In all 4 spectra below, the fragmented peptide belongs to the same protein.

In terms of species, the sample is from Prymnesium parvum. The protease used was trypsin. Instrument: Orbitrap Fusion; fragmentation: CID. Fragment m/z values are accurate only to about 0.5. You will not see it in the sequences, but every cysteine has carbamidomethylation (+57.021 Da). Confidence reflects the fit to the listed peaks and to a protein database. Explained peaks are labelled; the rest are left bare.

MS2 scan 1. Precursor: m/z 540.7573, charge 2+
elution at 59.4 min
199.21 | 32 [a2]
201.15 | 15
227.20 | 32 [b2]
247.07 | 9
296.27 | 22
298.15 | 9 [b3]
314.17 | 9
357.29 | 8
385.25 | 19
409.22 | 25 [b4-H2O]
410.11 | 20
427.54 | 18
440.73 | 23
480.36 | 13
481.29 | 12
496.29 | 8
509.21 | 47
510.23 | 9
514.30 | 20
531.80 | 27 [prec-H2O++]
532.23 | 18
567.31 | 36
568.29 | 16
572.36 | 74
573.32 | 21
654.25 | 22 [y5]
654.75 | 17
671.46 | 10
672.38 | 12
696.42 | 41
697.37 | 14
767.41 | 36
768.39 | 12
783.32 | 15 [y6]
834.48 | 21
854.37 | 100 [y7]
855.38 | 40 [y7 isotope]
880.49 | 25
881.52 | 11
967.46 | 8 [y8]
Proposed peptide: LLAECDGFR
Assignment confidence: almost certain

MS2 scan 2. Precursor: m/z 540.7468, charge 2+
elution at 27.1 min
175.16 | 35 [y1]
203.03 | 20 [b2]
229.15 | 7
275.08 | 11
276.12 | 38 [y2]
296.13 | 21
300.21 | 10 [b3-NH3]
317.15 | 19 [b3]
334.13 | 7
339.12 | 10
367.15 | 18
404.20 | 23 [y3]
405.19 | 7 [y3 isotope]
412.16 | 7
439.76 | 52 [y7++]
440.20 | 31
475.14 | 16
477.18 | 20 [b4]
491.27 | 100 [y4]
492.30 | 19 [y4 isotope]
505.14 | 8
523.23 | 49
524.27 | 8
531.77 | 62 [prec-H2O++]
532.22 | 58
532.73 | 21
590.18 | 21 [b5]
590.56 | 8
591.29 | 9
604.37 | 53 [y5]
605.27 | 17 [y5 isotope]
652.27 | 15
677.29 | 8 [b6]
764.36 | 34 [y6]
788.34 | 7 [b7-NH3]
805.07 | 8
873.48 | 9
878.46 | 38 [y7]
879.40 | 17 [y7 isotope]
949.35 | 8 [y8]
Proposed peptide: MANCLSQTR
Assignment confidence: almost certain

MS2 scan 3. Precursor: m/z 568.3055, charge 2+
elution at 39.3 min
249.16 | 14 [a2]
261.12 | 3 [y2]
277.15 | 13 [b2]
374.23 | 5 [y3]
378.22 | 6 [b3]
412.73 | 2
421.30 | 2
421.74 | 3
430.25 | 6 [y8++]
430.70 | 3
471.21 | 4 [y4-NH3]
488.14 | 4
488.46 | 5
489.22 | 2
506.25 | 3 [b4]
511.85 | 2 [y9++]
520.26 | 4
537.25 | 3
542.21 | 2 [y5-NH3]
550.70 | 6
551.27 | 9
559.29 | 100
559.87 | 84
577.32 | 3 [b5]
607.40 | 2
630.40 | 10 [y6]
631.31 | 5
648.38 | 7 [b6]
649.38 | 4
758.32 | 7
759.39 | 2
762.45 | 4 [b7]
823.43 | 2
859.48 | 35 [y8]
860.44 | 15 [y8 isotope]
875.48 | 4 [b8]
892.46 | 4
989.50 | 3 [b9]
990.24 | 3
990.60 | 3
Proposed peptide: LYTQAANLNK
Assignment confidence: almost certain

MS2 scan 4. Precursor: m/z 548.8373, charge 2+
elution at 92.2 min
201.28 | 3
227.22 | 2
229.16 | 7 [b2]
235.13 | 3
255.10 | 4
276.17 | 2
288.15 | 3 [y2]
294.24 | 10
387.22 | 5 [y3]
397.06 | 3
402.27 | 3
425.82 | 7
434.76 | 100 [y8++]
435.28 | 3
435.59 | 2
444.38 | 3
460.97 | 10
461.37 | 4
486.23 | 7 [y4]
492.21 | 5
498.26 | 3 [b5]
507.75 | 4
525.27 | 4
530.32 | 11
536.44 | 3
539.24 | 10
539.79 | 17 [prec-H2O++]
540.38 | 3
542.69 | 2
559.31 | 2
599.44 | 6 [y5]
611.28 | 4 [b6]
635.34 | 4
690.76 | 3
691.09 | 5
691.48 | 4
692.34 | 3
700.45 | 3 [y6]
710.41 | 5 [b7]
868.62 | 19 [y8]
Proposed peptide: LDPATLVVLR
Assignment confidence: almost certain

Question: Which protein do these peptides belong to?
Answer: Uncharacterized protein (AB1Y20_016408, A0AB34IF34).

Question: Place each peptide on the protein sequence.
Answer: LLAECDGFR (224-232), LYTQAANLNK (448-457), LDPATLVVLR (637-646), MANCLSQTR (963-971).

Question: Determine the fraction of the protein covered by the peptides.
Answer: 38 of 1120 residues; coverage 3%.